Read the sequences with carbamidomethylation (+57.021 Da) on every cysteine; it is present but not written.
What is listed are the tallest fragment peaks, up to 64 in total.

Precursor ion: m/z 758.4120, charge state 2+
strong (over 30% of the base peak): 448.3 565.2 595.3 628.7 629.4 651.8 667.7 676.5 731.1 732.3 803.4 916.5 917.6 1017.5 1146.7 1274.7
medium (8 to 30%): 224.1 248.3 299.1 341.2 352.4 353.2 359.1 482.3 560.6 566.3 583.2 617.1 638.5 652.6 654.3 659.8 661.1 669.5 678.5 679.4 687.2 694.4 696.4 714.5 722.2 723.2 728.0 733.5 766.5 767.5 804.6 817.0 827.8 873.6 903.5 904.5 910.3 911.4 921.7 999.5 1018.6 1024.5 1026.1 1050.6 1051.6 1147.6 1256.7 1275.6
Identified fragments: 224.1 b2-H2O; 248.3 y2; 353.2 b3-NH3; 448.3 y4; 482.3 b4-NH3; 595.3 y5; 694.4 y12++; 696.4 b6-NH3; 732.3 y6; 766.5 b7-H2O; 803.4 y7; 804.6 y7 M+1; 903.5 b8-H2O; 904.5 b8-NH3; 916.5 y8; 999.5 y9-H2O; 1017.5 y9; 1018.6 y9 M+1; 1050.6 b9-H2O; 1146.7 y10; 1147.6 y10 M+1; 1274.7 y11; 1275.6 y11 M+1
Candidates: {"QIQETLAHFSLTK": 0.99}
Modified residues: none | Elemental formula: C68H110N18O21 | Error: +0.1 ppm | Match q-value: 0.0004 | Residues the ladder does not order: S10-L11, T12-K13

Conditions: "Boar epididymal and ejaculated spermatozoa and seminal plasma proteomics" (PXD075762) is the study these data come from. Sample organism: Sus scrofa domesticus. Conditions of this sample: strain: Pietrain; material: ejaculated spermatozoa; health: mature fertile; fraction: gel band 3; extract: SDS extraction, SDS-PAGE in-gel tryptic digest. Enzyme: trypsin. Fragment spectra were generated by CID and measured on LTQ Orbitrap Velos. Fragment masses are of low resolution, good to about 0.5 m/z.